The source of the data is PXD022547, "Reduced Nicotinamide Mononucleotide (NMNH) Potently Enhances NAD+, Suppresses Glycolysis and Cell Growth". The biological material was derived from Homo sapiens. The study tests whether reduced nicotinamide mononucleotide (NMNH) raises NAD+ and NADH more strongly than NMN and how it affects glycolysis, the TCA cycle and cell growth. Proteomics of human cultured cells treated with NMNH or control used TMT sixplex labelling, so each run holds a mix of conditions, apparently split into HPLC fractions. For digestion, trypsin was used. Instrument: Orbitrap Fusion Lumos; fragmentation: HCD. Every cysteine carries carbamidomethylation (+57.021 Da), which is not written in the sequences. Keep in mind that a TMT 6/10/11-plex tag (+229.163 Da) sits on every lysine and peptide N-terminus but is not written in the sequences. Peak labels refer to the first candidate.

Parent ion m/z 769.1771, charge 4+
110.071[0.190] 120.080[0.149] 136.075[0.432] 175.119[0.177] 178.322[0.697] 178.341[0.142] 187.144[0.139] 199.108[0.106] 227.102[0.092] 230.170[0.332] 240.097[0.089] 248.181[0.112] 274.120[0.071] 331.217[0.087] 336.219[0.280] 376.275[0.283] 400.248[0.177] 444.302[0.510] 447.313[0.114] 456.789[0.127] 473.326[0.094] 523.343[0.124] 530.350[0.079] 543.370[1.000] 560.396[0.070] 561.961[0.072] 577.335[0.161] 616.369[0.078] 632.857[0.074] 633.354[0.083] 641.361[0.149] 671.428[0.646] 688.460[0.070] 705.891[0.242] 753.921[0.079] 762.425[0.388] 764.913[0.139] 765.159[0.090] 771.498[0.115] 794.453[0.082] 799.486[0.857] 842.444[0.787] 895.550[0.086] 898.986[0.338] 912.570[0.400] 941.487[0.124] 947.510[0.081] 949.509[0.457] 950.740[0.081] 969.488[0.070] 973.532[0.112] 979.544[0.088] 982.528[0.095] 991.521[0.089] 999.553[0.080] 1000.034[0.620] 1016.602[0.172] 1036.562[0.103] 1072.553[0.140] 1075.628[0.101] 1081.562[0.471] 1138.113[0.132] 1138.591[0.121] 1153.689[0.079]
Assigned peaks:
| m/z | ion |
|---|---|
| 110.071 | immonium H |
| 136.075 | immonium Y |
| 175.119 | y1 |
| 230.170 | cleaved tag |
| 274.120 | LC internal |
| 331.217 | b1 |
| 444.302 | b2 |
| 543.370 | b3 |
| 561.961 | y11^3 |
| 577.335 | y7^2 |
| 632.857 | y8-NH3^2 |
| 633.354 | y8-NH3^2 13C |
| 641.361 | y8^2 |
| 671.428 | b4 |
| 705.891 | y9^2 |
| 753.921 | y10-NH3^2 |
| 762.425 | y10^2 |
| 764.913 | parent-NH3^4 |
| 765.159 | parent-NH3^4 13C |
| 799.486 | b5 |
| 842.444 | y11^2 |
| 895.550 | b6-NH3 |
| 898.986 | y12^2 |
| 912.570 | b6 |
| 949.509 | y13^2 |
| 991.521 | y14-NH3^2 |
| 1000.034 | y14^2 |
| 1016.602 | y6 |
| 1072.553 | y15-H2O^2 |
| 1075.628 | b7 |
| 1081.562 | y15^2 |
| 1138.113 | y16^2 |
Possible identities: {"TLVQQLYTTLCIEQHQLNKER": "99%"}
Chemical formula: C129[13C]8H227N35[15N]2O40S | Calculated monoisotopic mass: 3072.6796 Da | Explained intensity: 69% | Bond coverage: 16 of 20 | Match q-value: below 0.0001 | From protein: Calcium uniporter protein, mitochondrial (MCU, Q8NE86) | Location: 181-201 | Organism: Homo sapiens | Residues the ladder does not order: Q16-E20